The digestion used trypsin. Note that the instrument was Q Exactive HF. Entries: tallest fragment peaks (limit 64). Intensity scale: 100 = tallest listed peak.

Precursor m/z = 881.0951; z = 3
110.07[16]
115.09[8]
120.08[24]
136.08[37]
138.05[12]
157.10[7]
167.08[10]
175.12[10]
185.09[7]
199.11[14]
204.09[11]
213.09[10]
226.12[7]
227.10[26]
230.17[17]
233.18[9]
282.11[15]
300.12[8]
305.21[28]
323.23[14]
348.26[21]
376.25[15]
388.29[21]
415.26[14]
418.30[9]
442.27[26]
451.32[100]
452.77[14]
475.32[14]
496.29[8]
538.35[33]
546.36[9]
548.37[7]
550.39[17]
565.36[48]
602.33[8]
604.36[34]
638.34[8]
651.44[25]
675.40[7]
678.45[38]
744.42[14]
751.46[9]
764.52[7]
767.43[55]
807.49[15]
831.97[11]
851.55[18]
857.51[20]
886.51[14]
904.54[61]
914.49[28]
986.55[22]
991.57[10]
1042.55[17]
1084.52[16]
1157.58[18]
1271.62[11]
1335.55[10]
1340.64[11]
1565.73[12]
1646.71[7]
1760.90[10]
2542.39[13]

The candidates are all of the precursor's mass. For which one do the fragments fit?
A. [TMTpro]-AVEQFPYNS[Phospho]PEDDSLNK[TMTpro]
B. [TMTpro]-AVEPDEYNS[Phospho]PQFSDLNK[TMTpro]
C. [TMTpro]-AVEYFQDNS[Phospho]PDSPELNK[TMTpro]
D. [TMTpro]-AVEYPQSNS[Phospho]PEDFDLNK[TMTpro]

C

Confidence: 99%
Peak labels: 120.08 F immonium; 136.08 Y immonium; 157.10 int. SP-CO; 167.08 int. SP-H2O; 185.09 int. SP; 199.11 int. PE-CO; 213.09 int. PD; 227.10 int. PE; 282.11 int. PDS-H2O; 300.12 int. PDS; 305.21 intact tag; 348.26 a1; 376.25 b1; 451.32 y1; 452.77 y5(2+); 475.32 b2; 496.29 y6(2+); 565.36 y2; 602.33 y8(2+); 604.36 b3; 678.45 y3; 767.43 b4; 807.49 y4; 904.54 y5; 914.49 b5; 991.57 y6; 1042.55 b6; 1084.52 y16-H3PO4(2+); 1157.58 b7; 1271.62 b8; 1340.64 b9-H3PO4